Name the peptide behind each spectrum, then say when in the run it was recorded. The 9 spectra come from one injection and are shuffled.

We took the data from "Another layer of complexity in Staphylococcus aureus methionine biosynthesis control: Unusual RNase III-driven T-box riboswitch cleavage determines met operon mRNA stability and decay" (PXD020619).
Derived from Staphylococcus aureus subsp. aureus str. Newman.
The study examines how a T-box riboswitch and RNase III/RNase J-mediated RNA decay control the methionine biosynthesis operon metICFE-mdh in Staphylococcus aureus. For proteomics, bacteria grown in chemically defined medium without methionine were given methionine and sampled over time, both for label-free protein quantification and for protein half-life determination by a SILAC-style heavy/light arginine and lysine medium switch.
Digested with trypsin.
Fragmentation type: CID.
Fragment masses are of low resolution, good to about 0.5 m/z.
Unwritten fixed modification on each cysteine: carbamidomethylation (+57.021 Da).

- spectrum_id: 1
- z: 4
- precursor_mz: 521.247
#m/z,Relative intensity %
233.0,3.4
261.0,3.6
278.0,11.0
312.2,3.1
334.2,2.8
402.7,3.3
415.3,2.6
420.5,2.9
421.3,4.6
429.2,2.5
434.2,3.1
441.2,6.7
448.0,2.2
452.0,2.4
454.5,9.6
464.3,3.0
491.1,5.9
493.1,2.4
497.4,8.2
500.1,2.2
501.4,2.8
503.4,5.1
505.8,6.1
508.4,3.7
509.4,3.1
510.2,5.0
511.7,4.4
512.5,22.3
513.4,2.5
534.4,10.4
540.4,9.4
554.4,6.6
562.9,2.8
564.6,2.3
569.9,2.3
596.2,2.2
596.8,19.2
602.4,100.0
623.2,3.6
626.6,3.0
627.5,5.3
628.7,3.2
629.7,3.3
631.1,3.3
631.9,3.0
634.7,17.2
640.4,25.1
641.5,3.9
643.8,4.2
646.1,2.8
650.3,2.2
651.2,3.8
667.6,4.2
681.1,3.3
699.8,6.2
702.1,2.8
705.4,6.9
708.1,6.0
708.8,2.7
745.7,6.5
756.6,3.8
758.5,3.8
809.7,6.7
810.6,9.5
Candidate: YNWEEVHQEAEILEHR, very high, 99%
Fragment assignments:
y2: 312.2
y3: 441.2
y11+++: 454.5
y12+++: 497.4
y13+++: 540.4
y14+++: 602.4
y15+++: 640.4
b2 or y4++: 278.0
Retention time: 92.4 min

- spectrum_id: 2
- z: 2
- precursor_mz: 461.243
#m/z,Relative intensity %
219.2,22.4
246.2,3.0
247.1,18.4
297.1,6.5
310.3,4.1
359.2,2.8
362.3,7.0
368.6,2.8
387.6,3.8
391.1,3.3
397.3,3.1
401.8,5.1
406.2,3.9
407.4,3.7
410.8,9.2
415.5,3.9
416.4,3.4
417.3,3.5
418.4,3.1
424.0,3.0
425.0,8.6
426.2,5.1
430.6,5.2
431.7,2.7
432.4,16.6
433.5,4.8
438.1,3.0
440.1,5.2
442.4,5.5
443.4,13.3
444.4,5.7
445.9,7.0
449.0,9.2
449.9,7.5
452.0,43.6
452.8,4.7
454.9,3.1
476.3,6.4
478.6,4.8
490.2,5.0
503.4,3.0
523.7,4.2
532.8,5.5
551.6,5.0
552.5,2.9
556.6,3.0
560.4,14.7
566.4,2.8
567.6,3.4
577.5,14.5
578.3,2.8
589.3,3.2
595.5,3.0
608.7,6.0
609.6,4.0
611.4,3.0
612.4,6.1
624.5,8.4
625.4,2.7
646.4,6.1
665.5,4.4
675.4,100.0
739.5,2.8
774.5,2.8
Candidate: FVDGASVAR, very high, 99%
Fragment assignments:
y2: 246.2
y4: 432.4
y5: 503.4
y6: 560.4
y7: 675.4
y8: 774.5
b2: 247.1
b3: 362.3
b6: 577.5
a2: 219.2
parent-H2O++: 452.0
y4 isotope: 433.5
b6 isotope: 578.3
Retention time: 40.6 min

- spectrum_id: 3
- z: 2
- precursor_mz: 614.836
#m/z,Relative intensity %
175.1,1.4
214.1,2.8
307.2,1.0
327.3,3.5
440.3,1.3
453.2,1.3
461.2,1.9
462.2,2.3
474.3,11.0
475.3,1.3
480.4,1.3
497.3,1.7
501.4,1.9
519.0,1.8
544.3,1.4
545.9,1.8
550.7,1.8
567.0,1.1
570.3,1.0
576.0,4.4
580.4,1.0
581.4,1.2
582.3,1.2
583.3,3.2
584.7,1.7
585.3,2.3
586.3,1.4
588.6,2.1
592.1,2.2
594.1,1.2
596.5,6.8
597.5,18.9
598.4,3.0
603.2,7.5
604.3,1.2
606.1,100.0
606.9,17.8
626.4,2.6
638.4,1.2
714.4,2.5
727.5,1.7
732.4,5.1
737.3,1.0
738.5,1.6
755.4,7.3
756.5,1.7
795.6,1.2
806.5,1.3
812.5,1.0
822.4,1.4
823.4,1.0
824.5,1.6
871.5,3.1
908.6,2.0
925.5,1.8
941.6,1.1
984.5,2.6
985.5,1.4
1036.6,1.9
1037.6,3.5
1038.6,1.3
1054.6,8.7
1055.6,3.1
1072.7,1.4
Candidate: QVIREEGLER, very high, 99%
Fragment assignments:
y4: 474.3
y5: 603.2
y6: 732.4
b5: 626.4
b6: 755.4
b9: 1054.6
y5-H2O: 585.3
y6-H2O: 714.4
y7-NH3: 871.5
y8-NH3: 984.5
b8-NH3: 908.6
b9-NH3: 1037.6
parent-H2O++: 606.1
y4 isotope: 475.3
y5 isotope: 604.3
b6 isotope: 756.5
y8-NH3 isotope: 985.5
b9-NH3 isotope: 1038.6
b9 isotope: 1055.6
Retention time: 37.1 min

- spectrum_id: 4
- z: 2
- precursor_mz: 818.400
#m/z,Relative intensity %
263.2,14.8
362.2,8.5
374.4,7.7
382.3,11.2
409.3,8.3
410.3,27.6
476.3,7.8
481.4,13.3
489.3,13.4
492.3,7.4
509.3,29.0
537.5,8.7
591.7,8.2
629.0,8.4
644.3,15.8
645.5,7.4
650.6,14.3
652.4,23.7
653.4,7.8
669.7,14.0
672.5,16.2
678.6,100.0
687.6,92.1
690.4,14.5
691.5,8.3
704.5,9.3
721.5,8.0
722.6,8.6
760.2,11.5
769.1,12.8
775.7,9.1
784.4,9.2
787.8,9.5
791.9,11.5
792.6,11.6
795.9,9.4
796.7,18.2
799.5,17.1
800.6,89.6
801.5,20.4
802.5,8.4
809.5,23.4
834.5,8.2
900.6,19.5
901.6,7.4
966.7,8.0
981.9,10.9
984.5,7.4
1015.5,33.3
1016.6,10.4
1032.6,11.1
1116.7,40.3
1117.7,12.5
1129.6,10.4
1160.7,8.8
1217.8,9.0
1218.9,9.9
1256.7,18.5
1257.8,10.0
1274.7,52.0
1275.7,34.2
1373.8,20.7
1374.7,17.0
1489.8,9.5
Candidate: VYVGTTDTFYDNIK, very high, 99%
Fragment assignments:
y3: 374.4
y4: 489.3
y5: 652.4
y6: 799.5
y7: 900.6
y8: 1015.5
y9: 1116.7
y10: 1217.8
y11: 1274.7
y12: 1373.8
y12++: 687.6
y13++: 769.1
b2: 263.2
b3: 362.2
b9: 984.5
b13: 1489.8
y11-H2O: 1256.7
y12-H2O++: 678.6
b9-H2O: 966.7
b10-H2O: 1129.6
a5: 492.3
y5 isotope: 653.4
y7 isotope: 901.6
y8 isotope: 1016.6
y9 isotope: 1117.7
y11-H2O isotope: 1257.8
y11 isotope: 1275.7
y12 isotope: 1374.7
Retention time: 89.7 min

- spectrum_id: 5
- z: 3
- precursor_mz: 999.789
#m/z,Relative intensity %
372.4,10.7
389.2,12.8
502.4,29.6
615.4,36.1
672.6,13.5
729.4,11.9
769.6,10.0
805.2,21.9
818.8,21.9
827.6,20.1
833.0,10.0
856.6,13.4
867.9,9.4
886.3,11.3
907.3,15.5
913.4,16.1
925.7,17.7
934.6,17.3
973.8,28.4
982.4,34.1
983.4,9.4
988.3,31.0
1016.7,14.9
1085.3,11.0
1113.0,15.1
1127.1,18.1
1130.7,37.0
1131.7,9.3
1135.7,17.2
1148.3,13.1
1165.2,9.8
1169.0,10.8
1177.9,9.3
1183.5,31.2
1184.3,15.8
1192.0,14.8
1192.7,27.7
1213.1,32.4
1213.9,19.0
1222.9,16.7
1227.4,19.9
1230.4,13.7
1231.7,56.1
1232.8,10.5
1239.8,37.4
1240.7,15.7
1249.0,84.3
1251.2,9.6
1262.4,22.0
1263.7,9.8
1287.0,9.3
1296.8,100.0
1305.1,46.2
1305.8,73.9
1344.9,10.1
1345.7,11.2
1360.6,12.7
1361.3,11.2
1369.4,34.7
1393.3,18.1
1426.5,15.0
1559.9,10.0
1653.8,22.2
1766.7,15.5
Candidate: ENYFCDRDYQDFLTNCQILIQNK, very high, 99%
Fragment assignments:
y4: 502.4
y5: 615.4
y7: 856.6
y8: 1016.7
y9: 1130.7
y10: 1231.7
y11: 1344.9
y14++: 867.9
y17++: 1085.3
y19++: 1222.9
b9: 1263.7
b12++: 827.6
b13: 1766.7
b14++: 934.6
b17++: 1135.7
b18++: 1192.0
b19++: 1249.0
b20++: 1305.1
b21++: 1369.4
b22++: 1426.5
b15-H2O++: 982.4
b19-H2O++: 1239.8
b3-H2O or y3: 389.2
y9 isotope: 1131.7
y10 isotope: 1232.8
Retention time: 128.9 min

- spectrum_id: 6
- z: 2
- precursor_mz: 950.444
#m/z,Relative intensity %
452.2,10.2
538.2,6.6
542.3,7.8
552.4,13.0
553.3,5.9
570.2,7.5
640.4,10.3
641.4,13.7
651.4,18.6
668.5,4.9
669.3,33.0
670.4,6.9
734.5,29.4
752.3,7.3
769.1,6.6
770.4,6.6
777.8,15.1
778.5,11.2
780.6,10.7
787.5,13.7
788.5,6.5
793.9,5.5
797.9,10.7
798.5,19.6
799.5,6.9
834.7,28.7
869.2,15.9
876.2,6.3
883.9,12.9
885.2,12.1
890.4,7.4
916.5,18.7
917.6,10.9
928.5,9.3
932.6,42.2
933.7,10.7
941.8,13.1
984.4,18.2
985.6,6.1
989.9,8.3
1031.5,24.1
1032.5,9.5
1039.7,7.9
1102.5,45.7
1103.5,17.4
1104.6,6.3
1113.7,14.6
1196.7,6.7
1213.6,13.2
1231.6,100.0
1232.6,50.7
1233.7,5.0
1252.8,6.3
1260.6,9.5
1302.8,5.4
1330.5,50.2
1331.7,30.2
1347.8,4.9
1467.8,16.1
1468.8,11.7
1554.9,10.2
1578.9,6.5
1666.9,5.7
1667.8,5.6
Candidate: MTLSHVEADEFSTFASK, very high, 99%
Fragment assignments:
y4: 452.2
y6: 640.4
y7: 787.5
y8: 916.5
y9: 1031.5
y10: 1102.5
y11: 1231.6
y12: 1330.5
y13: 1467.8
y13++: 734.5
y14: 1554.9
y14++: 777.8
y15++: 834.7
y16++: 885.2
b5: 570.2
b6: 669.3
b9: 984.4
b10: 1113.7
b11: 1260.6
b12: 1347.8
b15: 1666.9
y11-H2O: 1213.6
b5-H2O: 552.4
b6-H2O: 651.4
b7-H2O: 780.6
a5: 542.3
a6: 641.4
b7 or b14++: 798.5
parent-H2O++: 941.8
b6 isotope: 670.4
y7 isotope: 788.5
y8 isotope: 917.6
b9 isotope: 985.6
y9 isotope: 1032.5
y10 isotope: 1103.5
y11 isotope: 1232.6
y12 isotope: 1331.7
y13 isotope: 1468.8
Retention time: 92.4 min

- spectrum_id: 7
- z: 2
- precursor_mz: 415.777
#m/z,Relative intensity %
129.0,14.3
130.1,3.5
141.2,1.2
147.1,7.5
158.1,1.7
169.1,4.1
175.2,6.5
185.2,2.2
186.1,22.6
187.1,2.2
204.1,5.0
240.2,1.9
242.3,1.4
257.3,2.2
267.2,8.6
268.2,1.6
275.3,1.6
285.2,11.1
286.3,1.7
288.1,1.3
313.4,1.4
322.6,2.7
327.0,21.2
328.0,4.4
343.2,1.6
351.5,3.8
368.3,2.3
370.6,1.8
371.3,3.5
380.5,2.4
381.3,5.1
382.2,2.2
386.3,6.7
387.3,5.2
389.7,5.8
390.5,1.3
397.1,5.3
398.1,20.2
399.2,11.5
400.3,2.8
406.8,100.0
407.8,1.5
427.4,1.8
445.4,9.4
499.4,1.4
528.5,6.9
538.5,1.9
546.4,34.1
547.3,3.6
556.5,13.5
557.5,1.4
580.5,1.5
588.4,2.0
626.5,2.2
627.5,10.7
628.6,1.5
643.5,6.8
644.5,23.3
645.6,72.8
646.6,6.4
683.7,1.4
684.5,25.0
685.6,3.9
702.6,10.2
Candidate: GKVTGIKK, very high, 99%
Fragment assignments:
y1: 147.1
y4: 445.4
y5: 546.4
y6: 645.6
b2: 186.1
b3: 285.2
b4: 386.3
b6: 556.5
b7: 684.5
y3-NH3: 371.3
y6-H2O: 627.5
b2-NH3: 169.1
b3-H2O: 267.2
b4-H2O: 368.3
parent-H2O++: 406.8
y5 isotope: 547.3
b6 isotope: 557.5
y6-H2O isotope: 628.6
y6 isotope: 646.6
b7 isotope: 685.6
Retention time: 5.3 min

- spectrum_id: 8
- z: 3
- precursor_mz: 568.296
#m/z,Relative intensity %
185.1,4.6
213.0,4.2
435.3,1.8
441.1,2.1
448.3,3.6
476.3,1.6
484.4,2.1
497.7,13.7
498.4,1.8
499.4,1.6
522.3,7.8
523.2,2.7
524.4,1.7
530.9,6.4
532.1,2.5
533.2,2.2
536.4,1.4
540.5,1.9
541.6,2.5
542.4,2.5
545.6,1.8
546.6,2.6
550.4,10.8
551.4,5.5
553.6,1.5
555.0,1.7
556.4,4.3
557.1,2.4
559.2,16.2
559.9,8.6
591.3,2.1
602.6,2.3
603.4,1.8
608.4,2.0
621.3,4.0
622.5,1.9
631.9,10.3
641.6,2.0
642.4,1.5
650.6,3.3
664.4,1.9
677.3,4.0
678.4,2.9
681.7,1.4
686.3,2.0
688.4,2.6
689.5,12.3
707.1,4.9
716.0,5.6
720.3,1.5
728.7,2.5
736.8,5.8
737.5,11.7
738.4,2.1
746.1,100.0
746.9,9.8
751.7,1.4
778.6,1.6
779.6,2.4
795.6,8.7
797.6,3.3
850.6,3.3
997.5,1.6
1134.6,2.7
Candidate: LVLDKHFNDVSSSNK, very high, 99%
Fragment assignments:
y5: 522.3
y6: 621.3
y8: 850.6
y10: 1134.6
y11++: 631.9
y12++: 689.5
y13++: 746.1
y13+++: 497.7
y14++: 795.6
b2: 213.0
b8++: 484.4
b10++: 591.3
b6-H2O: 688.4
a2: 185.1
y10-H2O++ or y10-NH3++: 559.2
y5 isotope: 523.2
y6 isotope: 622.5
Retention time: 53.9 min

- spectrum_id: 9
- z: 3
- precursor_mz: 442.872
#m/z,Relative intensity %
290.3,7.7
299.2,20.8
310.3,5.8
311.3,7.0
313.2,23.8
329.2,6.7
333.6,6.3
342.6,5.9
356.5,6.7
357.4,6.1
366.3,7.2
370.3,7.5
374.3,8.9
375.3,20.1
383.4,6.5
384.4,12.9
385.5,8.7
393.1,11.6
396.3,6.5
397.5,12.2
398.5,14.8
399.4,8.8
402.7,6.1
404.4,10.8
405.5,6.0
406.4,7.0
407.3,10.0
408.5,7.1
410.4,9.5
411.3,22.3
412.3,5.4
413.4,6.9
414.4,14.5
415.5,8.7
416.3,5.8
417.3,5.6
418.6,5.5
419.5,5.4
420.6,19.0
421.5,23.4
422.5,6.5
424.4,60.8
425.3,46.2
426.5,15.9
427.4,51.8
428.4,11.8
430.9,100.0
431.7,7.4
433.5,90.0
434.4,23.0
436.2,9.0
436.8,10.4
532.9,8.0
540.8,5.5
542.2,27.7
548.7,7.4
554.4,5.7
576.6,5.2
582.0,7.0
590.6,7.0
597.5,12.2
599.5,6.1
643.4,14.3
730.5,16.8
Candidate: HKDTDSTMYTK, very high, 98%
Fragment assignments:
y3: 411.3
y4: 542.2
y5: 643.4
y6: 730.5
y10+++: 397.5
b5: 597.5
b5++: 299.2
y3 isotope: 412.3
Retention time: 17.9 min